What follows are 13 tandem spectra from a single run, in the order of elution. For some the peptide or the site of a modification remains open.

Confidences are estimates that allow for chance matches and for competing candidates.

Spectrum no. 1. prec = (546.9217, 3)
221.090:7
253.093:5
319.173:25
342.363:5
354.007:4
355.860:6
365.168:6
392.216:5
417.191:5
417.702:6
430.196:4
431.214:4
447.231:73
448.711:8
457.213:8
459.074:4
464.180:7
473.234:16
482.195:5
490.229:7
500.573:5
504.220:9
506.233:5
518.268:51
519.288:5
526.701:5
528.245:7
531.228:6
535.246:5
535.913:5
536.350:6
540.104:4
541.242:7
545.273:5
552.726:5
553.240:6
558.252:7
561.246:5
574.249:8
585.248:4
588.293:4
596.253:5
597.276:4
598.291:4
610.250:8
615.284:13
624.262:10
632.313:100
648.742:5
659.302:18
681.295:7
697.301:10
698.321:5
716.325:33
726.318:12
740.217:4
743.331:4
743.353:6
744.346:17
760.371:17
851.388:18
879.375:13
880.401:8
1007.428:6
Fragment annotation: 319.173 = y3 +SGR; 447.231 = y5 +GA; 518.268 = y6 +A; 632.313 = y7 +N; 760.371 = y8 +Q; 473.234 = b4; 659.302 = b6 +AD; 716.325 = b7 +G; 879.375 = b8 +Y; 1007.428 = b9 +Q; 504.220 = b9^2; 561.246 = b10^2 +N; 615.284 = y7-NH3; 743.353 = y8-NH3; 698.321 = b7-H2O; 552.726 = b10-NH3^2; 851.388 = a8; 541.242 = parent-NH3^3; 221.090 = int(GY); 464.180 = int(DGYQ)
First choice: TGK(cam)EADGYQNAGASGR
Confidence: 0.60
Other contenders: (cam)-TGKEADGYQNAGASGR (0.10)

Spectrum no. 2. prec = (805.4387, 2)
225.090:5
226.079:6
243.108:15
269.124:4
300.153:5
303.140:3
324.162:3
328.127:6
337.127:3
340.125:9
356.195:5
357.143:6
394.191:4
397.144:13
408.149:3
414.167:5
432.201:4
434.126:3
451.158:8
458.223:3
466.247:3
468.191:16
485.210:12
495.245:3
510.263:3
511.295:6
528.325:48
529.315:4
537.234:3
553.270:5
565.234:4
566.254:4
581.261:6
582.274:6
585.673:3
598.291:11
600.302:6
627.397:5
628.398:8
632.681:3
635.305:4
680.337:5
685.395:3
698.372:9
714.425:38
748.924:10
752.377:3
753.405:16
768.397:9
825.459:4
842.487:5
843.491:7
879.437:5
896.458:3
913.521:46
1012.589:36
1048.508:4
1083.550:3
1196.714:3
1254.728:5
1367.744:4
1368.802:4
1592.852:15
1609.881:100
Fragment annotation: 528.325 = y4; 627.397 = y5 +V; 714.425 = y6 +S; 842.487 = y7 +Q; 913.521 = y8 +A; 1012.589 = y9 +V; 1196.714 = y11 +AI; 243.108 = b2 +NQ; 414.167 = b4 +NG; 485.210 = b5 +A; 598.291 = b6 +I; 768.397 = b8 +VA; 896.458 = b9 +Q; 511.295 = y4-NH3; 825.459 = y7-NH3; 226.079 = b2-NH3; 340.125 = b3-NH3; 397.144 = b4-NH3; 468.191 = b5-NH3; 581.261 = b6-NH3; 680.337 = b7-NH3; 879.437 = b9-NH3; 1609.881 = parent; 356.195 = int(NGAI)
First choice: NQNGAIVAQSVPK(cam)AR
Confidence: 0.70

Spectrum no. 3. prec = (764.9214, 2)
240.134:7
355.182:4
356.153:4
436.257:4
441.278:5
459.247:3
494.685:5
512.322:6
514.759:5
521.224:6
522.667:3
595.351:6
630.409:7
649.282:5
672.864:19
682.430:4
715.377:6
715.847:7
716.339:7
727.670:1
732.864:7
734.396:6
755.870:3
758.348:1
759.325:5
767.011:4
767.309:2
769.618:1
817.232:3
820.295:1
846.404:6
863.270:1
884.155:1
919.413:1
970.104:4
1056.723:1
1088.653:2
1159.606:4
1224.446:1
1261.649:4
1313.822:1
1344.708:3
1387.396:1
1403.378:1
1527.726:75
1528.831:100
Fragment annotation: 521.224 = y5; 649.282 = y6 +Q; 1159.606 = y12; 1344.708 = y13 +K(cam); 672.864 = y13^2; 512.322 = b5; 682.430 = b7 +GL
First choice: LAK(cam)AAGLVVQSDDGK
Confidence: 0.40

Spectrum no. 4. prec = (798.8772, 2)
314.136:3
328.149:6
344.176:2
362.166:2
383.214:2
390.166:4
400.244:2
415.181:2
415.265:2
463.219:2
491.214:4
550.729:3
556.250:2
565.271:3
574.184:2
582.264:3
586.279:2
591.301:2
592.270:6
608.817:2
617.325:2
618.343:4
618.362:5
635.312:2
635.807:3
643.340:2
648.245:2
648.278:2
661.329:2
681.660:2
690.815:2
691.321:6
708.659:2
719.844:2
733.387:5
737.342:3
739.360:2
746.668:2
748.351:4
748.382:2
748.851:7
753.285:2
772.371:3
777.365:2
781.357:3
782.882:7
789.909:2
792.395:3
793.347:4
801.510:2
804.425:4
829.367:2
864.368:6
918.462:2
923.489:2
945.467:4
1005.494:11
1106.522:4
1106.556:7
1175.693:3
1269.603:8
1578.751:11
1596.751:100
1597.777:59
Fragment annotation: 618.362 = y6; 733.387 = y7 +D; 804.425 = y8 +A; 918.462 = y9 +N; 1005.494 = y10 +S; 1106.556 = y11 +T; 1269.603 = y12 +Y; 635.312 = y12^2; 748.351 = y14^2 +PE; 328.149 = b3 +TPE; 491.214 = b4 +Y; 592.270 = b5 +T; 793.347 = b7 +SN; 864.368 = b8 +A; 690.815 = y13-H2O^2; 691.321 = y13-NH3^2; 739.360 = y14-H2O^2; 463.219 = a4; 1596.751 = parent; 390.166 = int(PEY)
First choice: TPEYTSNADATGTLR
Confidence: 0.99

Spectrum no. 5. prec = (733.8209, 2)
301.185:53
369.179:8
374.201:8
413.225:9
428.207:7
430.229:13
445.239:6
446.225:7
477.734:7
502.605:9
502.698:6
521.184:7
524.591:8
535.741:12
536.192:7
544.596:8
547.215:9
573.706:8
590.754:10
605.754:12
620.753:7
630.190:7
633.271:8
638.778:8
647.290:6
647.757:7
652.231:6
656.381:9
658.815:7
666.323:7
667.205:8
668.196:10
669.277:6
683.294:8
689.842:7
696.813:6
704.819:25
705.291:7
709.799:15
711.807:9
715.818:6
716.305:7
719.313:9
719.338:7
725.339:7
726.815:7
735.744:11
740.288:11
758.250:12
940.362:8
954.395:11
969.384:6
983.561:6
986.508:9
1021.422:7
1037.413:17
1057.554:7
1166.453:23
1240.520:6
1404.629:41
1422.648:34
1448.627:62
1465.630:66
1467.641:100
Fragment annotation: 301.185 = y3 +PGK; 430.229 = y4 +E; 986.508 = y10; 1057.554 = y11 +A; 1037.413 = b10; 1166.453 = b11 +E
First choice: VQEASDGALLEPGK with an iron(III) ion in place of three protons (+52.911 Da) (unlocalised)
Confidence: 0.35

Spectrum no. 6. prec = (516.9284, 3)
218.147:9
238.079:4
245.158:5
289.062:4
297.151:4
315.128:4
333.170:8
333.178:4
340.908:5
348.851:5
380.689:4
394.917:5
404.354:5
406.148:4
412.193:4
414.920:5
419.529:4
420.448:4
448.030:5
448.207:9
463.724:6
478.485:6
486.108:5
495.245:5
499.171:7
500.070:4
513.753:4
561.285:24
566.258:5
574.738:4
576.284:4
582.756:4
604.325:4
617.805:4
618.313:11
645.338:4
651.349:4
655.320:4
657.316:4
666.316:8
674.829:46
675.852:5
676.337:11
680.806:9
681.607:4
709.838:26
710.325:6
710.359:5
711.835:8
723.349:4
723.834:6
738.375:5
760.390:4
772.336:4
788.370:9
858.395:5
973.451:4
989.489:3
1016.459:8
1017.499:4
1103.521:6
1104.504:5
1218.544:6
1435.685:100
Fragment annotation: 218.147 = y2 +AK; 333.178 = y3 +D; 448.207 = y4 +D; 561.285 = y5 +I; 412.193 = y7^2 +FD; 617.805 = y11^2; 674.829 = y12^2 +N; 1435.685 = y13 +S; 666.316 = b12^2; 709.838 = y13-NH3^2; 297.151 = b3-H2O; 657.316 = b12-H2O^2
First choice: LSNGTRPFDIDDAK
Confidence: 0.99

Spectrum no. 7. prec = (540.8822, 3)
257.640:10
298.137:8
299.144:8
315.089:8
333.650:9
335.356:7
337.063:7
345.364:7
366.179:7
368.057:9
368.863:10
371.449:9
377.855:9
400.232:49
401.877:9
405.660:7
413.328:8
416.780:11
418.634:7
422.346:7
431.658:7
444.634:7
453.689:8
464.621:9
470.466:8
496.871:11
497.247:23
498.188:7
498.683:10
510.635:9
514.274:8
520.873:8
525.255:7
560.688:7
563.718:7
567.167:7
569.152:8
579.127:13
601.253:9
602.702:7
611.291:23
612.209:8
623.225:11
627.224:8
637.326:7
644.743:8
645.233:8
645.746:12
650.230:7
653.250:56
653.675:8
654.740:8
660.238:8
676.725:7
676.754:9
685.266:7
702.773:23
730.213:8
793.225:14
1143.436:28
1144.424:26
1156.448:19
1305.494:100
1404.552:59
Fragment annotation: 400.232 = y3 +PQR; 514.274 = y4 +N; 257.640 = y4^2; 498.188 = y9^2; 1305.494 = y11 +YF; 653.250 = y11^2; 1404.552 = y12 +V; 702.773 = y12^2; 497.247 = y4-NH3; 611.291 = y5-NH3; 644.743 = y11-NH3^2; 298.137 = b3-H2O
First choice: DTVYFDAGANNPQR with an iron(III) ion in place of three protons (+52.911 Da); the site is not settled
Confidence: 0.40

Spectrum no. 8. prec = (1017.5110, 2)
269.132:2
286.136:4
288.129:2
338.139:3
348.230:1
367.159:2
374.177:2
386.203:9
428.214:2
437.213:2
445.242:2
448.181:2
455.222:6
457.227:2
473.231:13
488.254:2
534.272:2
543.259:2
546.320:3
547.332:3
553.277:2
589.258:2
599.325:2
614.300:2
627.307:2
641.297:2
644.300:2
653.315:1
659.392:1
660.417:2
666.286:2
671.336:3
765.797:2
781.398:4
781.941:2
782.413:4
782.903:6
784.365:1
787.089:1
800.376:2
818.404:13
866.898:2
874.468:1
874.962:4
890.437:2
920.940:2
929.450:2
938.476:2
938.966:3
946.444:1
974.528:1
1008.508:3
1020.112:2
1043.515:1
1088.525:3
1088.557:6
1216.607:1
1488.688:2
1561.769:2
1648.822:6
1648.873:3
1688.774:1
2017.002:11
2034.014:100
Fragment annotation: 546.320 = y5; 1088.557 = y10; 1216.607 = y11 +Q; 1561.769 = y14 +PTF; 781.398 = y14^2; 1648.822 = y15 +S; 938.476 = y17^2 +QV; 386.203 = b4; 473.231 = b5 +S; 671.336 = b7 +PT; 818.404 = b8 +F; 1488.688 = b14; 455.222 = b5-H2O; 653.315 = b7-H2O; 929.450 = b9-NH3; 445.242 = a5; 1008.508 = parent-H2O^2; 2034.014 = parent; 428.214 = int(GEQI); 448.181 = int(FQN(deam)G); 589.258 = int(PTFQN(deam))
First choice: ASQVSPTFQN(deam)GEQIQASLK
Confidence: 0.35
Other contenders: ASQVSPTFQNGEQ(deam)IQASLK (0.30)

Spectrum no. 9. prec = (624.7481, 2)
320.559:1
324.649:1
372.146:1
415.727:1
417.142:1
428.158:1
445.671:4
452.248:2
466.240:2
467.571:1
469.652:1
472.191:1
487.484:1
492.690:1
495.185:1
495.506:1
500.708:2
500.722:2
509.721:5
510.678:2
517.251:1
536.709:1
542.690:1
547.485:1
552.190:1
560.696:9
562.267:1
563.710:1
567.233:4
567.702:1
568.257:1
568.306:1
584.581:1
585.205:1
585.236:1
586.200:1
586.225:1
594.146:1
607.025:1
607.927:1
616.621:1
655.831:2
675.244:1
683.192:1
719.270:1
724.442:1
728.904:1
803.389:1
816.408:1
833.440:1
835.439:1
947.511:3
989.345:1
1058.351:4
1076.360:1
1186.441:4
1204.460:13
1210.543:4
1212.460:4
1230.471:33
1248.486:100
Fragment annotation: 452.248 = y4; 719.270 = y6 +D(ca)N; 509.721 = y8^2 +WI; 567.233 = y9^2 +D; 417.142 = b3 +DDW; 683.192 = b5 +ID(ca); 1248.486 = parent
First choice: DDWIDNGFTK plus a calcium ion in place of two protons (+37.947 Da), site not determined
Confidence: 0.40

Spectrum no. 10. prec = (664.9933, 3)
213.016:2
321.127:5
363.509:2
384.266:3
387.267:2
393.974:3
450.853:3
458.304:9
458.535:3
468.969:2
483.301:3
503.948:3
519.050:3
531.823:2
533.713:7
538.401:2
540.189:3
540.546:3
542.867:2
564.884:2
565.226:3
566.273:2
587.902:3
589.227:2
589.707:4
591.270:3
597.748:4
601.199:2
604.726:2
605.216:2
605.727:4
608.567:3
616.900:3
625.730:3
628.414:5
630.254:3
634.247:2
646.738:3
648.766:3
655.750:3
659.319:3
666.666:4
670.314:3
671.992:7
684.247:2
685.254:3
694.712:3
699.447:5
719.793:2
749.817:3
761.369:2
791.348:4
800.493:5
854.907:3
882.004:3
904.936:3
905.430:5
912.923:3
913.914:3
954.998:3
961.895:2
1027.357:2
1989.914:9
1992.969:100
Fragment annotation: 387.267 = y3 +IVR; 458.304 = y4 +A; 628.414 = y6 +GI; 699.447 = y7 +A; 800.493 = y8 +T; 791.348 = y15^2; 904.936 = y18^2 +AGV; 659.319 = parent-NH3^3; 905.430 = y18^2 isotope
First choice: ALAGVVGDNDDQTAGIAIVR + a calcium ion in place of two protons (+37.947 Da) (site open)
Confidence: 0.40

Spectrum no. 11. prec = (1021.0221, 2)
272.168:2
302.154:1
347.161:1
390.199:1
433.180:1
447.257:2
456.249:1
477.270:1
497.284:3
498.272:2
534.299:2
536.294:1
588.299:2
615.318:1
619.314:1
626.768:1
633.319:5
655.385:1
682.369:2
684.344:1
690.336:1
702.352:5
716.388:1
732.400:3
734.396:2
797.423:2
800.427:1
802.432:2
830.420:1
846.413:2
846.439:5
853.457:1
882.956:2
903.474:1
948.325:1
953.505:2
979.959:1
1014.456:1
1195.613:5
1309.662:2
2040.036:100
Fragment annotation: nothing assigned
First choice: no confident match

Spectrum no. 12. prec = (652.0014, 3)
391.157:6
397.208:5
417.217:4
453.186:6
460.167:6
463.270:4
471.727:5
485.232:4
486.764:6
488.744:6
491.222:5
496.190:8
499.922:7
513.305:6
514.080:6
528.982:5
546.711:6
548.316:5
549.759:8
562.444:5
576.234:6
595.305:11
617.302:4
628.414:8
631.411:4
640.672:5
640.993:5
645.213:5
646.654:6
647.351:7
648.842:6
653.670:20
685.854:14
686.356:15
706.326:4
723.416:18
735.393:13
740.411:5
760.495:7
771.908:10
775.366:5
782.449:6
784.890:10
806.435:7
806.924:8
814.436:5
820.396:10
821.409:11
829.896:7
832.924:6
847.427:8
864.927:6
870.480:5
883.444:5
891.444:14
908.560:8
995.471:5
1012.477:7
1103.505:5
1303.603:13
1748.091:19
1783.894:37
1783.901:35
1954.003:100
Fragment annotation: 820.396 = y8; 891.444 = y9 +A; 685.854 = y14^2; 735.393 = y15^2 +V; 806.435 = y17^2 +AA; 1783.894 = y19 +GD; 595.305 = y19^3; 485.232 = b6; 706.326 = y7-NH3; 883.444 = y19-H2O^2; 1954.003 = parent; 686.356 = y14^2 isotope
First choice: GLGDAAVPATIPAPVEAAPAK with a calcium ion in place of two protons (+37.947 Da) (unlocalised)
Confidence: 0.30

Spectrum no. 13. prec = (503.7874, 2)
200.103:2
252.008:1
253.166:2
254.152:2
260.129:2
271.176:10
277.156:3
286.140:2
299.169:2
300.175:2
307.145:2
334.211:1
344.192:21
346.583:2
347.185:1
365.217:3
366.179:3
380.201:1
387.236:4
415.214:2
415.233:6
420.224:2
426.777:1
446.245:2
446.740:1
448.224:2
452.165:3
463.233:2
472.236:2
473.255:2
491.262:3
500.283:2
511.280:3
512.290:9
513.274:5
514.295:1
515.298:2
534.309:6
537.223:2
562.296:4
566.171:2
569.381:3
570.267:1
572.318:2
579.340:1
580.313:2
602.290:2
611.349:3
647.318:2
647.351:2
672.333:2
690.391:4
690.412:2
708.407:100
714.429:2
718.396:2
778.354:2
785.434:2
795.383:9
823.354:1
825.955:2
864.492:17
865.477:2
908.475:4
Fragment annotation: 365.217 = y3 +AFK; 512.290 = y4 +F; 611.349 = y5 +V; 708.407 = y6 +P; 864.492 = y8 +GV; 200.103 = b3 +AAG; 299.169 = b4 +V; 277.156 = y2-NH3; 271.176 = a4; 366.179 = int(FAF); 415.233 = int(PVFA)
First choice: AAGVPVFAFK
Confidence: 0.99

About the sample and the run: This one is from Caulobacter vibrioides NA1000. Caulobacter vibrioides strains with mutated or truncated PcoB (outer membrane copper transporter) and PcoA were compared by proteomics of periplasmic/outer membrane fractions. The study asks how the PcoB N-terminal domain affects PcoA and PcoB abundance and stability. Sample conditions: strain: NA1000; medium: PYE. The enzyme used for digestion was trypsin. Instrument: timsTOF Pro.